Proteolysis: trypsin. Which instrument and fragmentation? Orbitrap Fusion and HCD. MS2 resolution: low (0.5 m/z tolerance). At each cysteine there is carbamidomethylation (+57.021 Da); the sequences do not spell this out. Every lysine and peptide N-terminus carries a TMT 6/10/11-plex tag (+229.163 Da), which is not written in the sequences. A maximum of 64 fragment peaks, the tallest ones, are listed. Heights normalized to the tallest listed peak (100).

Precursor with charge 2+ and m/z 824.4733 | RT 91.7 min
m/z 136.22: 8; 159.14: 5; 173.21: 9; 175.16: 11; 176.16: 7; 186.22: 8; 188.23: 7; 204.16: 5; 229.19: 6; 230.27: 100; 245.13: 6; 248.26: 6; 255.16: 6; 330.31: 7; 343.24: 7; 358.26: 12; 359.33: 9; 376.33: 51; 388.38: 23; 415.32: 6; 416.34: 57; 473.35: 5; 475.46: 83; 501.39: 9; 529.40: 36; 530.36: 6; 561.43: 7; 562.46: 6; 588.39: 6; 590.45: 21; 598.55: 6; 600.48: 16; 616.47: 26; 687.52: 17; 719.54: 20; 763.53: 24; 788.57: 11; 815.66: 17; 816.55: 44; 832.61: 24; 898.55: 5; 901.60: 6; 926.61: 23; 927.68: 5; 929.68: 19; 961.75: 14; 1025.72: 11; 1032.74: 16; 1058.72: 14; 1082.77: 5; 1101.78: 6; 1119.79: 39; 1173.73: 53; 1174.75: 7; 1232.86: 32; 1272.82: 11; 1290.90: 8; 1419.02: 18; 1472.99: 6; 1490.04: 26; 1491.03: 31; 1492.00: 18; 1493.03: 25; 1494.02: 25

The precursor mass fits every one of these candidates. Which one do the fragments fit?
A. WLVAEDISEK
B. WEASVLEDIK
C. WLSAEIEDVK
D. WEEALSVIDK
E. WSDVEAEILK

The answer is C, WLSAEIEDVK. Matched fragment ions of the b and y series: 8 for A, 7 for B, 18 for C, 5 for D and 5 for E.

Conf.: high, 99%
Peak annotations: {"W immonium": 159.14, "y1": 376.33, "a1": 388.38, "b1": 416.34, "y2": 475.46, "a2": 501.39, "b2": 529.40, "b2+i": 530.36, "a3": 588.39, "y3": 590.45, "b3-H2O": 598.55, "b3": 616.47, "b4": 687.52, "y4": 719.54, "a5": 788.57, "parent-H2O(2+)": 815.66, "b5": 816.55, "y5": 832.61, "a6": 901.60, "b6": 929.68, "y6": 961.75, "y7": 1032.74, "b7": 1058.72, "y8-H2O": 1101.78, "y8": 1119.79, "b8": 1173.73, "b8+i": 1174.75, "y9": 1232.86, "b9": 1272.82}